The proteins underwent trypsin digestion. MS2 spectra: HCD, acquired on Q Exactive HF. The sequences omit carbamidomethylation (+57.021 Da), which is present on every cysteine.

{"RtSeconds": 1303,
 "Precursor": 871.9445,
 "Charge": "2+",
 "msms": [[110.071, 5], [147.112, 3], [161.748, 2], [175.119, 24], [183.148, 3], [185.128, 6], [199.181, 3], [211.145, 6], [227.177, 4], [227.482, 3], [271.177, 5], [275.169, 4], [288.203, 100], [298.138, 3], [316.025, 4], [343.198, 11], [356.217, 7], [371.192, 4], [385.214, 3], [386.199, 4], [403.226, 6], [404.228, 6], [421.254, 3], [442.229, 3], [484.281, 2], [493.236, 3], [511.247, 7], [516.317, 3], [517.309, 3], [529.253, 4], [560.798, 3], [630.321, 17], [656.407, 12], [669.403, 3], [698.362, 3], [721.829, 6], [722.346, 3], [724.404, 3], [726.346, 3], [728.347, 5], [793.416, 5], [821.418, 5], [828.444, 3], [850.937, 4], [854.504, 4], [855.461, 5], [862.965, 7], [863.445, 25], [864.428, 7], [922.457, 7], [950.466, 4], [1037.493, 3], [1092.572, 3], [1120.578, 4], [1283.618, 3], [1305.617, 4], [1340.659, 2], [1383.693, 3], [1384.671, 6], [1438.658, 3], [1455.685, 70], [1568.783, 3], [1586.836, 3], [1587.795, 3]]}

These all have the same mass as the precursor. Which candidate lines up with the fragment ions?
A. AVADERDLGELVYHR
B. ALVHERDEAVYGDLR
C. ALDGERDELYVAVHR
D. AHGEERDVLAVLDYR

Candidate B. Matching the b and y ions to the spectrum gives 2 for A, 18 for B, 3 for C and 2 for D.

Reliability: firm
Assignments:
288.20,y2+
1455.69,b13+
863.45,precursor-NH3++
175.12,y1+
922.46,y8+
511.25,b9++
721.83,y12-NH3++
185.13,b2+
403.23,y3+
793.42,y7+
271.18,y2-NH3+
821.42,b7+
728.35,b13++
110.07,Imm-H
950.47,b8+
386.20,y3-NH3+
1120.58,b10+
1305.62,y11-NH3+
1568.78,b14+
421.25,b4+
1438.66,b13-NH3+
1037.49,y9+
1283.62,b11+
385.21,y3-H2O+
1092.57,a10+
560.80,b10++
1340.66,b12+